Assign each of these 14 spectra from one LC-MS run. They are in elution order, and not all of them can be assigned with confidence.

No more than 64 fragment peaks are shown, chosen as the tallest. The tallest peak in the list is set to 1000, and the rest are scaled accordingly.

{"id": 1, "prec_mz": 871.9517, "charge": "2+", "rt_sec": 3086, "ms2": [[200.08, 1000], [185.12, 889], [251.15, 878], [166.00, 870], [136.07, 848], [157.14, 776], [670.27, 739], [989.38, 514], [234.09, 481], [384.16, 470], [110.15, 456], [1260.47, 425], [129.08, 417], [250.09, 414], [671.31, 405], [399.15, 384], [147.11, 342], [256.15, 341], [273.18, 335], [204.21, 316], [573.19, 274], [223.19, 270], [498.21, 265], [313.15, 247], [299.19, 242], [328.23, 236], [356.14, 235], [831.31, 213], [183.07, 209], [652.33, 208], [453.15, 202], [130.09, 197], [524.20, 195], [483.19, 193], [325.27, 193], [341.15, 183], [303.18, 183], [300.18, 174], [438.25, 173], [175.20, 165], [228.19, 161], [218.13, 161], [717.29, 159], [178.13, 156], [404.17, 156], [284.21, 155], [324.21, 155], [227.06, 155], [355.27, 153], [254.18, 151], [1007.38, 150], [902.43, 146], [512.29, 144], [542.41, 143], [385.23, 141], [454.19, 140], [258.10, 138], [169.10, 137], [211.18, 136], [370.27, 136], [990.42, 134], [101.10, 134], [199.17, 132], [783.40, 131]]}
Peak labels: 185.12 [b(2)], 157.14 [a(2)], 989.38 [y(10)], 384.16 [b(4)], 1260.47 [y(13)], 129.08 [y(1)-H2O], 147.11 [y(1)], 256.15 [b(3)], 204.21 [y(2)], 356.14 [a(4)], 831.31 [y(8)], 483.19 [b(5)], 303.18 [y(3)], 228.19 [a(3)], 717.29 [y(7)], 404.17 [y(4)], 902.43 [y(9)], 512.29 [a(6)], 385.23 [b(4)+i], 990.42 [y(10)+i]
Possible sequences:
1. AIAQVGTISANSD[Dehydrated]ETVGK | 0.45
2. AIAQVGTISANS[Dehydrated]DETVGK | 0.25
3. AIAQVGTISANSDE[Dehydrated]TVGK | 0.15

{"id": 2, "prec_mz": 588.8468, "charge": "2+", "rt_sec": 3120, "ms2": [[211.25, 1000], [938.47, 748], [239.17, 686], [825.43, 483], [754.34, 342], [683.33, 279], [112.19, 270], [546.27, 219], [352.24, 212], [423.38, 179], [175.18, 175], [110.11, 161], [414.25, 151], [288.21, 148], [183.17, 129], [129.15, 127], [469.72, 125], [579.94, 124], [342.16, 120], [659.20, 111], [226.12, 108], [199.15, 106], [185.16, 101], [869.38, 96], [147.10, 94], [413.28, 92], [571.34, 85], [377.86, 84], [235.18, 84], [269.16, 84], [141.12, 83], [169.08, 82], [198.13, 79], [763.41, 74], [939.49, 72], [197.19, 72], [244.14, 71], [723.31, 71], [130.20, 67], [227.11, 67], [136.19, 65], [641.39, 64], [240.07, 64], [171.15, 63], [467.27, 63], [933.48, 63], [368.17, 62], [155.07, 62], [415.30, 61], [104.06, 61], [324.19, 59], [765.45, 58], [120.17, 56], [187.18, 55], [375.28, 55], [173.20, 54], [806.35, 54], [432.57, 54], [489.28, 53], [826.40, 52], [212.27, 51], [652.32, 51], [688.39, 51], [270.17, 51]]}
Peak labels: 211.25 [a(2)], 938.47 [y(9)], 239.17 [b(2)], 825.43 [y(8)], 754.34 [y(7)], 683.33 [y(6)], 546.27 [y(5)], 352.24 [b(3)], 423.38 [b(4)], 175.18 [y(1)], 110.11 [imm H], 288.21 [y(2)], 469.72 [y(9)(2+)], 579.94 [parent-H2O(2+)], 342.16 [y(6)(2+)], 413.28 [y(8)(2+)], 377.86 [y(7)(2+)], 939.49 [y(9)+i], 324.19 [a(3)], 375.28 [y(3)], 489.28 [y(4)], 826.40 [y(8)+i], 688.39 [b(7)]
Possible sequences:
1. [Delta:H(2)C(2)]-VIIAAHGNSLR | 0.85
Explained intensity: 62%

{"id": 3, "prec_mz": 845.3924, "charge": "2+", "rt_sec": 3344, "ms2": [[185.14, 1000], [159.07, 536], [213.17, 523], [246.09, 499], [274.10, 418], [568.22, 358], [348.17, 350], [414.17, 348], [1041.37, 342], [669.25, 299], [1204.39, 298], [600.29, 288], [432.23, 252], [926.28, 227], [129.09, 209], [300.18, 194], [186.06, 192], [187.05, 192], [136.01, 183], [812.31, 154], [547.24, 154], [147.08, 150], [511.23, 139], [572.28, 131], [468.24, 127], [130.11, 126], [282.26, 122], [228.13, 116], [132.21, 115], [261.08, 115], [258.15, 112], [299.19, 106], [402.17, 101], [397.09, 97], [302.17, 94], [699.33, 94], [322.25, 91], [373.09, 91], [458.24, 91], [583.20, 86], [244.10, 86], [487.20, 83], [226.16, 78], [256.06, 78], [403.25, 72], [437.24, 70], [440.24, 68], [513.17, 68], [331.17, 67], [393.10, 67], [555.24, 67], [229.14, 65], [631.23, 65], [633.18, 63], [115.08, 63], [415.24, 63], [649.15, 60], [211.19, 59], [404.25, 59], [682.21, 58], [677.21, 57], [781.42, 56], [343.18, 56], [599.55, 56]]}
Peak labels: 185.14 [a(2)], 159.07 [imm W], 213.17 [b(2)], 568.22 [y(5)], 348.17 [y(3)], 1041.37 [y(9)], 669.25 [y(6)], 1204.39 [y(10)], 926.28 [y(8)], 129.09 [y(1)-H2O], 300.18 [b(3)], 136.01 [imm Y], 812.31 [y(7)], 147.08 [y(1)], 511.23 [y(4)], 468.24 [b(4)-H2O], 282.26 [b(3)-H2O], 261.08 [y(2)], 458.24 [a(4)], 244.10 [y(2)-NH3], 331.17 [y(3)-NH3], 631.23 [b(5)-H2O], 649.15 [b(5)]
Possible sequences:
1. LVSWYDNE[Methyl]TGYSNK | 0.90
Explained intensity: 53%

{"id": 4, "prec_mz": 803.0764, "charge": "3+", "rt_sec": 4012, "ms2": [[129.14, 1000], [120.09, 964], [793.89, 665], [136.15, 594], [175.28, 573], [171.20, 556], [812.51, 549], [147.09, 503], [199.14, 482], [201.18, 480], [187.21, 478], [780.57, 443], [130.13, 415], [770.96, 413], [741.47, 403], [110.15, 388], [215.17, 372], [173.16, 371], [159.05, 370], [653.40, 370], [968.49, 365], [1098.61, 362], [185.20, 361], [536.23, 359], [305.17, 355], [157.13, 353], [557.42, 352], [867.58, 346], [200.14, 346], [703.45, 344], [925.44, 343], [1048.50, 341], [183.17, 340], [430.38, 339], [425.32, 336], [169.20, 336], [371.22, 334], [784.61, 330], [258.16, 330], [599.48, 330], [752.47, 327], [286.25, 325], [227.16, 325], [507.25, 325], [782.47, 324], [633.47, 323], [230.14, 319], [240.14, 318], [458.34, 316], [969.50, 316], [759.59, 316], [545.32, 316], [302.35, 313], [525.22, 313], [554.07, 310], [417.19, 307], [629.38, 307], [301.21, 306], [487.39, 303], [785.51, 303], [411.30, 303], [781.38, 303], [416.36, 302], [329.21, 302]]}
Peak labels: 129.14 [a(1) or y(1)-H2O], 812.51 [b(10)], 147.09 [y(1)], 780.57 [y(7)], 741.47 [b(9) or y(14)(2+)], 305.17 [y(3)], 867.58 [y(8)], 925.44 [b(11)], 633.47 [y(6)]
Possible sequences:
1. RLGAAGGSAALSQAQSLSM[Oxidation]QAESAK with an M+1 precursor | 0.90
Explained intensity: 17%

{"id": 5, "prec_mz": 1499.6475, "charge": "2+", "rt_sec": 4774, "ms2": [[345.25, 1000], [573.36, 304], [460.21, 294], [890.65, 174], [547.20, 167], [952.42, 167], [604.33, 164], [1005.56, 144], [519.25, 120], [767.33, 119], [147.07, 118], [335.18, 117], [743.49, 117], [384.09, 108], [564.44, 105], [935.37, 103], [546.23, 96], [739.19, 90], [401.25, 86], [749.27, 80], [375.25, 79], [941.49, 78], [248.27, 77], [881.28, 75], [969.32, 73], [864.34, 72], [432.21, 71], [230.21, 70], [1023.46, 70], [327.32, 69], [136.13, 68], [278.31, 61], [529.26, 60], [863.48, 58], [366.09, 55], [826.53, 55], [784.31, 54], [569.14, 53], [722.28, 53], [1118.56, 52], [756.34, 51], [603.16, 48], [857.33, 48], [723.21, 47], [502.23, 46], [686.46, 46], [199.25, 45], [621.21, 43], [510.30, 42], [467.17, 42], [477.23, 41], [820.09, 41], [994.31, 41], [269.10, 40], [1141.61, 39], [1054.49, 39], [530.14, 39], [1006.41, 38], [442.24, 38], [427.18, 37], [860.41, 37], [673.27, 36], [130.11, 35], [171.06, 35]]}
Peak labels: 345.25 [y(3)], 573.36 [y(5)], 460.21 [y(4)], 547.20 [b(6)-NH3], 952.42 [b(10)-NH3], 604.33 [b(7)-NH3], 767.33 [b(8)-NH3], 147.07 [y(1)], 743.49 [y(7)], 384.09 [b(5)-NH3], 564.44 [b(6)], 546.23 [b(6)-H2O], 401.25 [b(5)], 941.49 [a(10)], 248.27 [y(2)], 881.28 [b(9)-NH3], 969.32 [b(10)], 1023.46 [b(11)-NH3], 327.32 [y(3)-H2O], 136.13 [imm Y], 784.31 [b(8)], 756.34 [a(8)], 603.16 [b(7)-H2O], 686.46 [y(6)], 621.21 [b(7)], 269.10 [b(4)-H2O], 1141.61 [b(12)], 442.24 [y(4)-H2O], 130.11 [y(1)-NH3]
Possible sequences:
1. GGDGNYGYNAATEEYGNM[Dioxidation]IDMGILDPTK | 0.60
2. GGDGNYGYNAATEEYGNMIDM[Dioxidation]GILDPTK | 0.25

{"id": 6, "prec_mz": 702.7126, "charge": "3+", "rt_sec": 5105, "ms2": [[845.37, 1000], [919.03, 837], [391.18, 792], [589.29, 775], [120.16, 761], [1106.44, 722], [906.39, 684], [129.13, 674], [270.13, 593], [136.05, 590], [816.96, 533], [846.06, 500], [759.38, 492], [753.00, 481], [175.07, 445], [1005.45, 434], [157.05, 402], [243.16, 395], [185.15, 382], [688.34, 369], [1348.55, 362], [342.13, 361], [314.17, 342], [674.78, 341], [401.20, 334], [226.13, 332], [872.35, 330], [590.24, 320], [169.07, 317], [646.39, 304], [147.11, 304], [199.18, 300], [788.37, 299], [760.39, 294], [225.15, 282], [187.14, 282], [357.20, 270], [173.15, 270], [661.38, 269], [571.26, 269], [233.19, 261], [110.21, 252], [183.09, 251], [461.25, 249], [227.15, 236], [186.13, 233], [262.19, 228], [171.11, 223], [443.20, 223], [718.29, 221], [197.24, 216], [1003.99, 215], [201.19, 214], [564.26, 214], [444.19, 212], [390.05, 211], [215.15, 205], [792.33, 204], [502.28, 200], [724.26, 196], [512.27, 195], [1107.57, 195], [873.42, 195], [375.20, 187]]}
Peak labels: 845.37 [y(16)(2+)], 919.03 [y(17)(2+)], 120.16 [imm F], 1106.44 [y(9)], 906.39 [y(7)], 129.13 [a(2)], 270.13 [b(3)], 816.96 [y(15)(2+)], 753.00 [y(13)(2+)], 175.07 [y(1)], 1005.45 [y(8)], 157.05 [b(2)], 1348.55 [y(11)], 674.78 [y(11)(2+)], 401.20 [y(3)], 646.39 [y(10)(2+)], 788.37 [y(14)(2+)], 661.38 [y(5)], 1003.99 [y(19)(2+)], 201.19 [y(3)(2+)], 564.26 [y(16)(3+)], 792.33 [y(6)], 502.28 [y(13)(3+)], 724.26 [y(12)(2+)], 512.27 [y(4)-H2O], 1107.57 [y(9)+i]
Possible sequences:
1. VGLFGGAGVGK[Carbamidomethyl]TVNMMELIR | 0.75

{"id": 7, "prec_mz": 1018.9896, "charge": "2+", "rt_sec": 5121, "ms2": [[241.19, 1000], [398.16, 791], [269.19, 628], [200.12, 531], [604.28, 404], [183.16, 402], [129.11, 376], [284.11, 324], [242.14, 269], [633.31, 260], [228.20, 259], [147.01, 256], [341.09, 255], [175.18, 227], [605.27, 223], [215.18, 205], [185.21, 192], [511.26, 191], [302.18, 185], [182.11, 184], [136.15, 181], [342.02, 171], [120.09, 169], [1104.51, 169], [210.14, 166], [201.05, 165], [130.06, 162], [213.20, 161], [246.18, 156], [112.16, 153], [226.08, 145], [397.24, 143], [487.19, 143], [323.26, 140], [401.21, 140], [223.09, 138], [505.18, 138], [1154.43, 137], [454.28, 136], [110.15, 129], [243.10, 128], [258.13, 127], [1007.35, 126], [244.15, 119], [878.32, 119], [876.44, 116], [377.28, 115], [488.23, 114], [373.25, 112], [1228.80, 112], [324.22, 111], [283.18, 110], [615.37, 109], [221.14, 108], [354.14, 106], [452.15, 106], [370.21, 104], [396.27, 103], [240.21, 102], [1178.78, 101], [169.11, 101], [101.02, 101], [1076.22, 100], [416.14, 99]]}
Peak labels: 241.19 [a(2)], 398.16 [b(3)], 269.19 [b(2)], 129.11 [y(1)-H2O], 633.31 [y(6)], 228.20 [y(2)-H2O], 147.01 [y(1)], 511.26 [b(4)], 120.09 [imm F], 246.18 [y(2)], 487.19 [y(4)-H2O], 505.18 [y(4)], 1154.43 [y(10)], 1007.35 [y(9)], 878.32 [y(8)], 377.28 [y(3)], 615.37 [y(6)-H2O], 370.21 [a(3)]
Possible sequences:
1. [Delta:H(2)C(2)]-EIELEDKFENMGAQMVK | 0.90
Explained intensity: 40%

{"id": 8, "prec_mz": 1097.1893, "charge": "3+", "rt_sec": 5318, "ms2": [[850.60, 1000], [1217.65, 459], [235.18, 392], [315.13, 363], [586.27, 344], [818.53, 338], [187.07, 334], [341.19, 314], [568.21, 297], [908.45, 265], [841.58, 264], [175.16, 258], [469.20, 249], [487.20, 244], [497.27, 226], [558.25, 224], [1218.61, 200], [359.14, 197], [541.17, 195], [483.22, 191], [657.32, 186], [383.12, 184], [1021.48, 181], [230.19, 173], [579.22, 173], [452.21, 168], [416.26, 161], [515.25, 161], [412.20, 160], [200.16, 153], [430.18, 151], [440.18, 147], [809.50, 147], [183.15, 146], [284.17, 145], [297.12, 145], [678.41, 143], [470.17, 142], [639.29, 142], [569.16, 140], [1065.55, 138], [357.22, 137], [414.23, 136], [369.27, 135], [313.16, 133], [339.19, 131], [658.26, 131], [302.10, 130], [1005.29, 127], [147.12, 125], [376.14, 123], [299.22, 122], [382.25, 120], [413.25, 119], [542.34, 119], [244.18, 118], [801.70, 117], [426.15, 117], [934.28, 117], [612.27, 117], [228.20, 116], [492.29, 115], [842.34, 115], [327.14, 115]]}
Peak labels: 850.60 [y(15)(2+)], 1217.65 [y(11)], 586.27 [b(6)], 341.19 [b(4)-H2O], 908.45 [y(8) or y(16)(2+)], 841.58 [y(15)-H2O(2+)], 175.16 [y(1)], 469.20 [b(5)-H2O], 487.20 [b(5)], 558.25 [a(6)], 1218.61 [y(11)+i], 359.14 [b(4)], 657.32 [b(7)], 230.19 [b(3)], 579.22 [y(5)], 678.41 [y(6)], 639.29 [b(7)-H2O], 492.29 [y(4)]
Possible sequences:
1. GDGEQVAGGETVANW[Trp->Kynurenin]DPHTM[Oxidation]PVITEVSGFIR | 0.30

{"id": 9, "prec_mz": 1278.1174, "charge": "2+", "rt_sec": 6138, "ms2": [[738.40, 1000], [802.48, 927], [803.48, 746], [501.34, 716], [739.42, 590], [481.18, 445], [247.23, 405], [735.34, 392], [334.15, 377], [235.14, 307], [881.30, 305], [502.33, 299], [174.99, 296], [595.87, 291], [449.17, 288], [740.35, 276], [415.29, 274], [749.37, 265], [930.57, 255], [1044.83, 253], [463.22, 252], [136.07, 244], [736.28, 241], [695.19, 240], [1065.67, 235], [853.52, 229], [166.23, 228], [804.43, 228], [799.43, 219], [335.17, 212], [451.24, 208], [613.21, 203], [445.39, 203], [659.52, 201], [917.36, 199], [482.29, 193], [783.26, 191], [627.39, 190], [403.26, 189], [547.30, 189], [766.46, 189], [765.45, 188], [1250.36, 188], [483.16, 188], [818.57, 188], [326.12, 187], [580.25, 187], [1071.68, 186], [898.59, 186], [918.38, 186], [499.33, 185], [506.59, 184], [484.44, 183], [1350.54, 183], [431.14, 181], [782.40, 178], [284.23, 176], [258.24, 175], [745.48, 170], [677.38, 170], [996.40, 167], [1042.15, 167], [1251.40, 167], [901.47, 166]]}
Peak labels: 802.48 [y(7)], 501.34 [y(4)], 481.18 [b(4)], 881.30 [b(8)], 502.33 [y(4)+i], 174.99 [y(1)], 463.22 [b(4)-H2O], 695.19 [b(6)], 917.36 [y(8)], 482.29 [b(4)+i], 1250.36 [y(11)], 580.25 [b(5)], 782.40 [b(7)], 745.48 [y(6)], 677.38 [b(6)-H2O], 1251.40 [y(11)+i]
Possible sequences:
1. VMSM[Dioxidation]VDSVLLVVDAFDGPM[Oxidation]PQTR | 0.55
2. VM[Dioxidation]SMVDSVLLVVDAFDGPM[Oxidation]PQTR | 0.30

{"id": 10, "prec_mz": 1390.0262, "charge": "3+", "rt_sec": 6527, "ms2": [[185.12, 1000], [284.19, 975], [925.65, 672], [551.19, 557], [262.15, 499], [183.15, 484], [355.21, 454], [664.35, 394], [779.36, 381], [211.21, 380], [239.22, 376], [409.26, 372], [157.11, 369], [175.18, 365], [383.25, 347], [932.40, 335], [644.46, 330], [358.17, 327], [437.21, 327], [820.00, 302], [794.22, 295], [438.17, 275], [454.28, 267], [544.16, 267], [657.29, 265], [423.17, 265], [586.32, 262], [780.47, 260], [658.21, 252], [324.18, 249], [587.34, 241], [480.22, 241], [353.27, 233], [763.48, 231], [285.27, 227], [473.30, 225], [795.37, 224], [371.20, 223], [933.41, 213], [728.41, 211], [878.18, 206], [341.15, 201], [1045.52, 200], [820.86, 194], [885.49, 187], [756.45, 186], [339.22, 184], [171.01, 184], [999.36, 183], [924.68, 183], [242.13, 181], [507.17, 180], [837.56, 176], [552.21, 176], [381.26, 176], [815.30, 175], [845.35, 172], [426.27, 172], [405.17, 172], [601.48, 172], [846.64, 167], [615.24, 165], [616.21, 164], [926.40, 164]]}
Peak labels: 185.12 [b(2)], 284.19 [b(3)], 157.11 [a(2)], 383.25 [b(4)], 820.00 [y(13)(2+)], 657.29 [y(5)], 423.17 [y(3)], 586.32 [y(4)], 763.48 [y(12)(2+)], 728.41 [a(8)], 756.45 [b(8)], 999.36 [b(10)], 242.13 [y(2)-H2O]
Possible sequences:
1. LAVVSTANQDSPLM[Oxidation]GEAISGASGFPILGLDVW[Dioxidation]EHAYYLK | 0.35

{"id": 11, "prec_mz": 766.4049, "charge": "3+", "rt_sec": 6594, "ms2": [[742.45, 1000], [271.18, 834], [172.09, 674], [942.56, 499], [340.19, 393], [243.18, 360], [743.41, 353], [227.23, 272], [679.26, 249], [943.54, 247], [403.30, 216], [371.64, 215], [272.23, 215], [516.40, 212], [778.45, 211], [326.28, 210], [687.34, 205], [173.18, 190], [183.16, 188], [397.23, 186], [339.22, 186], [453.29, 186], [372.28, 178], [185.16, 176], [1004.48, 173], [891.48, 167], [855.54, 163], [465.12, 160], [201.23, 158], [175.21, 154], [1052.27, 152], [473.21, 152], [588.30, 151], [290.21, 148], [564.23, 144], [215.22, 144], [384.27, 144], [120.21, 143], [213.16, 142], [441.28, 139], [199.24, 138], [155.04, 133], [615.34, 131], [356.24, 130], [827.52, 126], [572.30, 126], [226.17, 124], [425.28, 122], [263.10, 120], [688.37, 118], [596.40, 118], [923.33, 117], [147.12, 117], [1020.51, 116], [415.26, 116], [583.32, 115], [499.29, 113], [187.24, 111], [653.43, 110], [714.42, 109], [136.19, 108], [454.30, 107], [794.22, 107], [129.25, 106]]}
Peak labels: 742.45 [y(6)], 271.18 [b(3)], 172.09 [b(2)], 942.56 [y(8)], 243.18 [a(3)], 743.41 [y(6)+i], 943.54 [y(8)+i], 403.30 [y(3)], 516.40 [y(4)], 778.45 [b(15)(2+)], 1004.48 [b(19)(2+)], 855.54 [y(7)], 290.21 [y(2)], 384.27 [b(4)], 155.04 [b(2)-NH3], 356.24 [a(4)], 596.40 [b(6)], 147.12 [y(1)], 499.29 [b(5)]
Possible sequences:
1. GNVIDPLDM[Oxidation]VDGISLPELLE[Methyl]K | 0.90
Explained intensity: 45%

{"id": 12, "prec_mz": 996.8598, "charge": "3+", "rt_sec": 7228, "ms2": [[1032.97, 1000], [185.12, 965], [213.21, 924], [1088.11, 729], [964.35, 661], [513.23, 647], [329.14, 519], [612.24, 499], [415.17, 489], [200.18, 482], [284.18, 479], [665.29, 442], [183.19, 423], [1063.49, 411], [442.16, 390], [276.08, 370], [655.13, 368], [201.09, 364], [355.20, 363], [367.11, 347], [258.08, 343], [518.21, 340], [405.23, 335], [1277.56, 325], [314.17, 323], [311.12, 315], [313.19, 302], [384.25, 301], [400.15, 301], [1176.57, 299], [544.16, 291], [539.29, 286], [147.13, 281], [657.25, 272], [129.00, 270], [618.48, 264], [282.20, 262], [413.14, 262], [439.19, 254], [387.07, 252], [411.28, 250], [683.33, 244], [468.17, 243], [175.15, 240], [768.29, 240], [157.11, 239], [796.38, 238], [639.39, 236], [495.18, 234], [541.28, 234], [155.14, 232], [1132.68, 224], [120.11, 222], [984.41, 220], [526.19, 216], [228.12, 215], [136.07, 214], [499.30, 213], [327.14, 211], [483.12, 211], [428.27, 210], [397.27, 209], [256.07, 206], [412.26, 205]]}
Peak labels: 1032.97 [y(17)(2+)], 185.12 [a(2)], 213.21 [b(2)], 964.35 [y(7)], 612.24 [b(6)], 284.18 [b(3)], 665.29 [y(5)], 1063.49 [y(8)], 276.08 [y(2)], 518.21 [y(4)], 405.23 [y(3)], 1277.56 [y(10)], 1176.57 [y(9)], 147.13 [y(1)], 129.00 [y(1)-H2O], 413.14 [b(4)], 387.07 [y(3)-H2O], 796.38 [b(8)], 639.39 [y(10)(2+)], 541.28 [b(5)], 1132.68 [y(19)(2+)], 120.11 [imm F], 984.41 [y(16)(2+)], 256.07 [a(3)]
Possible sequences:
1. VLAEQALAQPTTDELMTLVNK[Carbamidomethyl]FIEEK | 0.70

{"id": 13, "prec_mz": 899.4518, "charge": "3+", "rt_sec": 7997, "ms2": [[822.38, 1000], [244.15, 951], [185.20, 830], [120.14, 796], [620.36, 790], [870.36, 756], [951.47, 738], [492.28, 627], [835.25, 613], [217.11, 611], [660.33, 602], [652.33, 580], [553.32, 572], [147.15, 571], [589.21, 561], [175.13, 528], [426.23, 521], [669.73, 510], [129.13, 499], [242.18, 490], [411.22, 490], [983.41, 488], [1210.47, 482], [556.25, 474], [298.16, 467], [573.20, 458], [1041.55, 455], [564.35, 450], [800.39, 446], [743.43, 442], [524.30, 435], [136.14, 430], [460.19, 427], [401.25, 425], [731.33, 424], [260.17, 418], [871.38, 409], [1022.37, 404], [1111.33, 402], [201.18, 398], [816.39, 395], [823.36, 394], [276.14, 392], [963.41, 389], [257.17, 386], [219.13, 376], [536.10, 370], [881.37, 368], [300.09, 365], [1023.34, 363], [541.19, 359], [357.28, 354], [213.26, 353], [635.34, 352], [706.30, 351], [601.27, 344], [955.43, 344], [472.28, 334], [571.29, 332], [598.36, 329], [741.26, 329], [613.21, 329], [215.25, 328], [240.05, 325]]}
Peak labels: 244.15 [y(2)], 660.33 [b(6)], 147.15 [y(1)], 589.21 [b(5)], 426.23 [b(4)], 129.13 [y(1)-H2O], 983.41 [y(18)(2+)], 298.16 [b(3)], 573.20 [y(5)], 136.14 [imm Y], 731.33 [b(7)], 963.41 [y(8)], 357.28 [y(3)], 472.28 [y(4)]
Possible sequences:
1. [Delta:H(2)C(2)]-SALQYAASVAGLMITTEC[Carbamidomethyl]MVTDLPK | 0.90
Explained intensity: 23%

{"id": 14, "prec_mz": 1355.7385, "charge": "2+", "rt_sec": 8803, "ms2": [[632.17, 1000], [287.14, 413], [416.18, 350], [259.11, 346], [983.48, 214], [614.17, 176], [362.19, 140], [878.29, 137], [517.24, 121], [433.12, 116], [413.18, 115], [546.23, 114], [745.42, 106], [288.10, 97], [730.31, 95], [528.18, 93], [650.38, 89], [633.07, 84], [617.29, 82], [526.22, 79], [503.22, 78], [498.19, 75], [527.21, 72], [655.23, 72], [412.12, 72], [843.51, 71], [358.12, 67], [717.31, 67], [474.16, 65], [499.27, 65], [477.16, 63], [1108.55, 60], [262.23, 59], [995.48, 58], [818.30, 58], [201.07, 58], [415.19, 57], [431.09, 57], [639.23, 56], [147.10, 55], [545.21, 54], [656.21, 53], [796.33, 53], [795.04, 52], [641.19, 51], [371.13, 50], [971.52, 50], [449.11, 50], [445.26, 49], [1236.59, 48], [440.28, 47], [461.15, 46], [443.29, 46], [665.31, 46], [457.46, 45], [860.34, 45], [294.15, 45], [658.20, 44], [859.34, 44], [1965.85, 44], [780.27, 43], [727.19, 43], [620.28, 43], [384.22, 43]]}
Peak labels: 632.17 [b(5)], 287.14 [b(2)], 416.18 [b(3)], 259.11 [a(2)], 983.48 [y(19)(2+)], 614.17 [b(5)-H2O], 362.19 [y(4)], 878.29 [y(17)(2+)], 517.24 [b(4)], 433.12 [y(5)], 546.23 [y(6)], 745.42 [b(6)], 730.31 [y(8)], 528.18 [y(6)-H2O], 633.07 [b(5)+i], 617.29 [y(7)], 843.51 [y(9)], 717.31 [a(6)], 1108.55 [y(11)], 201.07 [y(2)-NH3], 415.19 [y(5)-H2O], 147.10 [y(1)], 971.52 [y(10)], 727.19 [b(6)-H2O]
Possible sequences:
1. [Delta:H(2)C(2)]-FLETDIPLFGIC[Carbamidomethyl]LGHQLLALASGAK | 0.90
Explained intensity: 63%

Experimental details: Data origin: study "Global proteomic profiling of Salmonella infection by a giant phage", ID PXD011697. The material is from Salmonella phage SPN3US. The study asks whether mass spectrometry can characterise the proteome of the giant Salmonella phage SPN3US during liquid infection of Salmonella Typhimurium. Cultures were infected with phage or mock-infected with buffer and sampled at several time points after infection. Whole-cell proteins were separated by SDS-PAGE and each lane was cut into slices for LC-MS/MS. Recorded for this sample: material: cells; medium: M9CA medium with glucose. The peptides come from proteins digested with trypsin. Run on Orbitrap Fusion Lumos. Fragment tolerance: 0.5 m/z.